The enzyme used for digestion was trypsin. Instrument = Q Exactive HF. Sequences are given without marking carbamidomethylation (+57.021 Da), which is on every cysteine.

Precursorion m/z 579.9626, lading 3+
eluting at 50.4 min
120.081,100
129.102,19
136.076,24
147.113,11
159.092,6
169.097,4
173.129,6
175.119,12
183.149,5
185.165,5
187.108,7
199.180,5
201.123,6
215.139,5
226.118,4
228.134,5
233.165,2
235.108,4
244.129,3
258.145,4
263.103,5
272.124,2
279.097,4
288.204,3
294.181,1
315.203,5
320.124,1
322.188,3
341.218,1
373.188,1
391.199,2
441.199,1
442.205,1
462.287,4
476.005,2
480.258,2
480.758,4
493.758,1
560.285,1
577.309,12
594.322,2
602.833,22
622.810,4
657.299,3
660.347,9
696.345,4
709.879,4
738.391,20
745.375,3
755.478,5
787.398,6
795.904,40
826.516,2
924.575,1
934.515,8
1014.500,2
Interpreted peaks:
120.081 imm F
175.119 y1
235.108 a2
263.103 b2
272.124 int N[+0.9840]GV
320.124 b3
322.188 y2
442.205 b8-H2O^2
480.258 y4
560.285 y5-NH3
577.309 y5
594.322 y10-NH3^2
602.833 y10^2
660.347 y11^2
709.879 y12^2
738.391 y13^2
787.398 y14-NH3^2
795.904 y14^2
934.515 y8
1014.500 b9
Interpretation: FN[+0.9840]GVDNRPIFPTGFR
Chance of being right: 0.99
Alternative assignments: none close
Modifications: deamidation on N2
Chemical formula: C80H116N22O22
Calculated mass: 1736.8635 Da
Bond coverage: 11 of 14
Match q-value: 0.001
Neutral mass: 1736.866 Da
Order taken from the database: N6-R7, P8-I9, T12-G13